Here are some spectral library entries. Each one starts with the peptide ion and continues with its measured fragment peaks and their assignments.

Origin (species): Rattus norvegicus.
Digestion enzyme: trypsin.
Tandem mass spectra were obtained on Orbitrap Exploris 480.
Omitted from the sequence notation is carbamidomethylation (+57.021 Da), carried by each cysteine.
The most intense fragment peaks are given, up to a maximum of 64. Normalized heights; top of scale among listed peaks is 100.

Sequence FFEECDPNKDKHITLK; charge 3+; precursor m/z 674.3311
120.081	100	immonium F
129.102	35	y1-H2O
133.043	4	immonium C(cam)
136.076	4	?
147.113	11	y1
169.134	2	?
175.119	7	?
187.144	2	?
207.113	2	?
212.102	2	PN internal
226.119	5	?
226.328	8	?
231.098	2	EE-CO internal
239.150	2	?
240.134	2	?
249.123	3	FE-CO internal
251.150	2	HI internal
259.093	2	EE internal
260.197	4	y2
267.149	32	a2
276.065	2	CD internal
277.118	3	FE internal
285.155	1	?
289.133	2	?
295.144	8	b2
361.244	8	y3
369.176	2	?
376.167	2	?
387.097	1	?
390.214	2	?
401.113	2	?
424.187	1	b3
474.328	3	y4
516.139	1	?
561.748	1	?
611.387	4	y5
621.284	1	?
725.326	1	?
734.329	2	?
739.483	4	y6
750.326	2	?
833.469	3	?
854.510	3	y7
934.510	2	?
946.447	4	?
982.601	1	y8
1047.597	2	?
1078.481	2	?
1090.442	2	?
1107.562	1	?
1122.482	3	?
1193.700	23	y10
1235.507	1	?
1284.586	3	?
1308.728	2	y11
1311.637	2	?
1338.605	1	?
1366.597	2	?
1468.773	4	?
1562.724	2	?
1597.801	7	y13
1726.842	13	y14
1873.912	7	y15
1979.914	3	?
Certainty: 99%

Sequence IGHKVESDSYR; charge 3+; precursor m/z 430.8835
122.071	4	?
129.102	100	?
136.076	13	immonium Y
141.102	5	?
143.118	21	a2
147.113	90	?
149.045	8	?
157.097	4	?
167.093	21	?
171.113	32	b2
173.128	5	?
175.119	44	y1
183.149	4	?
195.088	72	?
197.129	5	?
197.632	8	?
204.135	7	?
211.629	11	?
218.150	11	?
226.318	10	?
226.334	26	?
239.175	7	?
244.166	47	?
253.093	5	?
254.173	4	?
260.197	86	?
266.161	8	?
272.172	34	?
273.119	6	?
284.197	15	?
285.155	4	?
288.146	8	?
309.690	4	?
314.666	8	?
317.218	5	?
323.183	11	GHK internal
325.198	5	?
338.182	9	y2
359.028	9	?
360.029	23	?
361.026	25	?
368.181	4	?
374.183	10	y9+++
388.256	5	?
393.192	7	y10+++
422.251	13	GHKV internal
425.215	43	y3
483.731	6	y8-NH3++
540.241	19	y4
588.208	7	?
590.377	34	?
618.372	44	?
627.273	32	y5
722.401	8	?
756.314	33	y6
855.384	60	y7
859.470	22	?
983.479	51	y8
1033.599	11	?
1101.582	5	?
1120.536	9	y9
1120.637	6	?
1142.523	20	?
1177.560	24	y10
Certainty: 90%

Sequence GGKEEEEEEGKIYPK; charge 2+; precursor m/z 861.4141
129.102	100	y1-H2O
147.113	23	y1
166.061	16	?
175.119	7	?
178.053	7	?
185.165	11	?
186.124	14	GK internal
195.113	5	?
204.135	7	?
213.160	13	?
217.082	14	?
226.318	36	?
226.334	94	?
228.133	6	?
233.128	5	?
243.145	9	b3
244.166	96	y2
249.099	5	?
251.150	29	?
300.192	5	?
306.049	5	?
313.161	6	?
318.177	27	?
330.167	10	?
372.188	28	b4
380.194	5	?
401.240	5	?
407.229	26	y3
414.232	5	?
420.081	5	?
429.234	11	?
430.237	13	?
432.263	10	?
501.231	13	b5
516.323	5	?
520.314	6	y4
544.326	5	?
561.305	7	?
630.273	11	b6
647.334	8	?
648.340	22	?
658.303	5	b12++
660.322	14	?
678.361	8	?
696.295	5	?
705.430	9	y6
740.363	6	?
788.355	6	b14++
804.374	10	?
834.472	8	y7
850.401	5	?
852.408	10	p-H2O++
852.906	19	p-NH3++
922.509	5	?
963.518	10	y8
1017.402	6	b9
1092.555	11	y9
1202.518	12	b11
1221.597	19	y10
1315.600	20	b12
1341.636	11	?
1350.639	20	y11
1470.665	18	?
1478.660	42	b13
Certainty: 99%

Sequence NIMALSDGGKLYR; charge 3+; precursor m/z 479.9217
120.081	10	?
129.102	24	?
130.069	6	?
136.076	6	immonium Y
141.102	16	?
143.118	14	?
147.113	7	?
157.134	20	?
159.092	5	?
159.113	5	?
173.128	38	?
175.090	23	?
175.119	24	y1
178.053	5	?
183.149	17	?
185.128	9	?
186.123	9	?
187.107	6	?
192.015	18	?
200.139	100	a2
203.085	28	?
210.025	5	?
211.144	10	?
226.318	6	?
226.334	14	?
228.134	19	b2
245.124	9	?
258.145	5	?
262.151	8	?
316.169	7	IMA internal
327.214	8	?
338.182	8	y2
375.225	4	?
445.236	4	?
451.266	11	y3
467.308	4	?
495.303	25	?
556.321	9	?
561.335	25	?
579.362	4	y4
580.393	19	?
608.388	28	?
618.357	86	?
636.382	5	y5
644.397	7	?
670.316	8	?
693.404	44	y6
717.424	12	?
721.432	10	?
722.430	72	?
747.429	7	?
757.481	14	?
783.400	4	?
793.504	7	?
808.430	27	y7
878.525	19	?
895.462	56	y8
895.500	51	?
957.567	15	?
1008.547	44	y9
1061.626	7	?
1079.583	27	y10
1210.624	7	y11
1295.702	6	?
Certainty: 99%